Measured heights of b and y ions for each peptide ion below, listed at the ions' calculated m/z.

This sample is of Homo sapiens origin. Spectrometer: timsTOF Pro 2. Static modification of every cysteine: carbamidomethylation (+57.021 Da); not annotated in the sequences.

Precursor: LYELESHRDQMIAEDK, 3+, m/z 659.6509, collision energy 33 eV
x 262.1397, int 32, ann y(2); x 391.1823, int 30, ann y(3); x 406.1973, int 12, ann b(3); x 462.2195, int 19, ann y(4); x 519.2813, int 10, ann b(4)
x 572.2751, int 14, ann b(9)++; x 575.3035, int 14, ann y(5); x 621.7984, int 21, ann y(10)++; x 636.3044, int 15, ann b(10)++; x 648.3239, int 14, ann b(5)
x 665.3145, int 22, ann y(11)++; x 701.8246, int 20, ann b(11)++; x 706.3440, int 19, ann y(6); x 729.8357, int 18, ann y(12)++; x 786.3777, int 31, ann y(13)++
x 793.8852, int 32, ann b(13)++; x 834.4026, int 14, ann y(7); x 850.8990, int 100, ann y(14)++; x 858.4065, int 20, ann b(14)++; x 915.9200, int 15, ann b(15)++
x 932.4307, int 22, ann y(15)++

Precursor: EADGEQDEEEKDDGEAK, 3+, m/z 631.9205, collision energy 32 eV
x 373.1354, int 47, ann b(4); x 404.2140, int 55, ann y(4); x 519.2409, int 34, ann y(5); x 575.2490, int 67, ann y(10)++; x 632.7624, int 48, ann y(11)++
x 634.2679, int 67, ann y(6); x 688.2603, int 80, ann b(12)++; x 696.7917, int 100, ann y(12)++; x 745.2635, int 37, ann b(7); x 761.3130, int 43, ann y(13)++
x 762.3629, int 36, ann y(7); x 789.8237, int 48, ann y(14)++; x 838.8057, int 24, ann b(15)++; x 847.3372, int 64, ann y(15)++; x 882.8558, int 39, ann y(16)++
x 1020.4480, int 34, ann y(9)

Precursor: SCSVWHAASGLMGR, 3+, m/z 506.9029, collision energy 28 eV
x 248.0699, int 100, ann b(2); x 363.1809, int 69, ann y(3); x 450.2294, int 70, ann y(9)++; x 543.2691, int 69, ann y(10)++; x 592.8033, int 12, ann y(11)++
x 620.2497, int 75, ann b(5); x 620.3185, int 80, ann y(6); x 636.3193, int 87, ann y(12)++; x 644.2841, int 50, ann b(12)++; x 691.3556, int 59, ann y(7)
x 762.3927, int 65, ann y(8); x 899.4516, int 42, ann y(9); x 986.4149, int 44, ann b(9)

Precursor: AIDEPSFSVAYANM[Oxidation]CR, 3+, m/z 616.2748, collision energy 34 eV
x 300.1554, int 88, ann b(3); x 415.6678, int 49, ann y(6)++; x 429.1980, int 53, ann b(4); x 482.1850, int 55, ann y(3); x 596.2279, int 51, ann y(4)
x 613.2828, int 79, ann b(6); x 617.7708, int 26, ann y(10)++; x 667.2650, int 6, ann y(5); x 709.8132, int 48, ann y(12)++; x 760.3512, int 19, ann b(7)
x 830.3284, int 100, ann y(6); x 847.3832, int 61, ann b(8); x 901.3655, int 75, ann y(7); x 946.4517, int 36, ann b(9); x 1000.4339, int 38, ann y(8)
x 1017.4888, int 44, ann b(10); x 1087.4659, int 58, ann y(9); x 1321.5664, int 42, ann y(11)

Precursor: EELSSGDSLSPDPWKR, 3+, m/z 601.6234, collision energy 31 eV
x 259.0925, int 27, ann b(2); x 443.2325, int 52, ann y(7)++; x 499.7745, int 62, ann y(8)++; x 543.2905, int 65, ann y(9)++; x 586.3460, int 42, ann y(4)
x 629.3148, int 50, ann y(11)++; x 672.8307, int 64, ann y(12)++; x 701.3729, int 7, ann y(5); x 716.3468, int 100, ann y(13)++; x 772.8888, int 33, ann y(14)++
x 798.4257, int 21, ann y(6); x 805.3210, int 76, ann b(8); x 885.4577, int 28, ann y(7); x 998.5418, int 4, ann y(8); x 1005.4371, int 3, ann b(10)

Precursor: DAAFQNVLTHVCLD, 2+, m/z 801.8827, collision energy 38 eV
x 258.1085, int 95, ann b(3); x 405.1768, int 14, ann b(4); x 643.2868, int 51, ann y(5); x 647.2784, int 100, ann b(6); x 744.3345, int 90, ann y(6)
x 956.4870, int 35, ann y(8); x 1198.5885, int 62, ann y(10)

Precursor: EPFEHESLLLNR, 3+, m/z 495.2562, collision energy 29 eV
x 402.2459, int 90, ann y(3); x 515.3300, int 59, ann y(4); x 628.4141, int 69, ann y(5); x 629.3329, int 100, ann y(10)++; x 715.4461, int 69, ann y(6)
x 844.4887, int 73, ann y(7); x 969.4312, int 60, ann b(8)

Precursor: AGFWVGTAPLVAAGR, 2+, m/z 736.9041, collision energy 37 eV
x 276.1343, int 44, ann b(3); x 303.1775, int 67, ann y(3); x 374.2146, int 23, ann y(4); x 462.2136, int 46, ann b(4); x 473.2831, int 49, ann y(5)
x 561.2820, int 33, ann b(5); x 618.3035, int 50, ann b(6); x 683.4199, int 30, ann y(7); x 719.3511, int 51, ann b(7); x 754.4570, int 70, ann y(8)
x 790.3882, int 46, ann b(8); x 855.5047, int 35, ann y(9); x 912.5261, int 100, ann y(10); x 1011.5945, int 39, ann y(11); x 1099.5935, int 53, ann b(11)

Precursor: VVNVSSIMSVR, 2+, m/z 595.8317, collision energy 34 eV
x 313.1870, int 52, ann b(3); x 361.2194, int 61, ann y(3); x 412.2554, int 23, ann b(4); x 492.2599, int 81, ann y(4); x 605.3439, int 39, ann y(5)
x 692.3760, int 66, ann y(6); x 779.4080, int 100, ann y(7); x 878.4764, int 54, ann y(8); x 992.5193, int 54, ann y(9); x 1091.5878, int 33, ann y(10)

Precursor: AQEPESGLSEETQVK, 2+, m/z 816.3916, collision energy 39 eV
x 329.1456, int 57, ann b(3); x 374.2398, int 36, ann y(3); x 475.2875, int 48, ann y(4); x 555.2409, int 79, ann b(5); x 604.3301, int 47, ann y(5)
x 642.2729, int 43, ann b(6); x 699.2944, int 42, ann b(7); x 733.3727, int 72, ann y(6); x 812.3785, int 44, ann b(8); x 820.4047, int 100, ann y(7)
x 933.4888, int 26, ann y(8); x 990.5102, int 38, ann y(9); x 1077.5422, int 25, ann y(10); x 1157.4957, int 39, ann b(11); x 1206.5848, int 28, ann y(11)
x 1303.6376, int 80, ann y(12); x 1432.6802, int 37, ann y(13); x 1485.6704, int 12, ann b(14)

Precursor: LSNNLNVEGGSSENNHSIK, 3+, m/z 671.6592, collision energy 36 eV
x 260.1969, int 39, ann y(2); x 315.1663, int 48, ann b(3); x 347.2289, int 84, ann y(3); x 429.2092, int 59, ann b(4); x 464.7278, int 100, ann y(8)++
x 542.2933, int 61, ann b(5); x 565.2653, int 74, ann y(11)++; x 629.7866, int 86, ann y(12)++; x 656.3362, int 69, ann b(6); x 679.3207, int 74, ann y(13)++
x 712.3737, int 68, ann y(6); x 736.3422, int 80, ann y(14)++; x 755.4046, int 52, ann b(7); x 792.8843, int 25, ann y(15)++; x 841.4163, int 54, ann y(7)
x 884.4472, int 25, ann b(8); x 906.9272, int 84, ann y(17)++; x 928.4483, int 90, ann y(8); x 950.4432, int 69, ann y(18)++; x 1015.4803, int 89, ann y(9)
x 1072.5018, int 80, ann y(10); x 1129.5232, int 63, ann y(11); x 1258.5658, int 50, ann y(12)